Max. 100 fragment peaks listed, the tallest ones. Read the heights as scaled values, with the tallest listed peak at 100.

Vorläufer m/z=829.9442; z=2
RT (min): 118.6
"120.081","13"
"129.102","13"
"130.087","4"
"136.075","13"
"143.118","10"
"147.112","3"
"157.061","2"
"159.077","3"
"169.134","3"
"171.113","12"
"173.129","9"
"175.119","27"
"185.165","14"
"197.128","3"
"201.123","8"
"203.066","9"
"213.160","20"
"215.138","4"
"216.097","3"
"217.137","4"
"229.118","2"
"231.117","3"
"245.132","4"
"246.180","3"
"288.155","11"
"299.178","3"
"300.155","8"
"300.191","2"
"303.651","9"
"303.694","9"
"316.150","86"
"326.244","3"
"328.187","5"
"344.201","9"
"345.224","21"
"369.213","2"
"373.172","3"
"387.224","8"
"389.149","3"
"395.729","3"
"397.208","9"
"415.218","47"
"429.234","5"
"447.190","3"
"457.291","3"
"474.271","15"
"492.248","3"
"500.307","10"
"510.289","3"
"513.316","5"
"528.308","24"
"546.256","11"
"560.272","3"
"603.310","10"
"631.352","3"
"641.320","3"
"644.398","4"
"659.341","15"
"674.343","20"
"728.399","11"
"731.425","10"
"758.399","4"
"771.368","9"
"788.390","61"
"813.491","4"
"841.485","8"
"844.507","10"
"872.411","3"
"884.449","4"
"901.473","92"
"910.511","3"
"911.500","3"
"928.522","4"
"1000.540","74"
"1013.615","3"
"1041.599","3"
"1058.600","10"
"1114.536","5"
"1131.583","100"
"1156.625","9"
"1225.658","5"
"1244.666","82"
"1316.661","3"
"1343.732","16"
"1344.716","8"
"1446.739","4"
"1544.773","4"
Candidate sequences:
  SDIVLMVLNAEEGIR (prob. 0.99)
Modifications: none; Calculated mass: 1657.8709 Da; Precursor mass error: +1.8 ppm; Explained intensity: 77%; From protein: GTPase Der (der, Q8DS90); Residues: 258-272; Protein's organism: Streptococcus mutans; Neutral mass: 1657.874 Da
Explained peaks:
y1 175.119
y3 345.224
y4 474.271
y5 603.310
y6 674.343
y7 788.390
y8 901.473
y9 1000.540
y10 1131.583
y11 1244.666
y12 1343.732
b2 203.066
b3 316.150
b4 415.218
b5 528.308
b6 659.341
y7-NH3 771.368
y8-NH3 884.449
b4-H2O 397.208
b5-H2O 510.289
a3 288.155
a4 387.224
a5 500.307
a6 631.352
int. GI-CO 143.118
int. GI 171.113
int. IV-CO 185.165
int. DI-CO 201.123
int. IV 213.160
int. LM-CO 217.137
int. DI 229.118
int. MV 231.117
int. LM 245.132
int. EGI 300.155
int. IVL 326.244
int. DIV 328.187
int. VLM 344.201

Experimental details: Derived from Streptococcus mutans serotype C. Experimental condition: material: cytoplasmic membrane; medium: Terleckyj defined medium; genotype: wild type. Protease for the digest: trypsin. For these measurements the instrument was Q Exactive HF.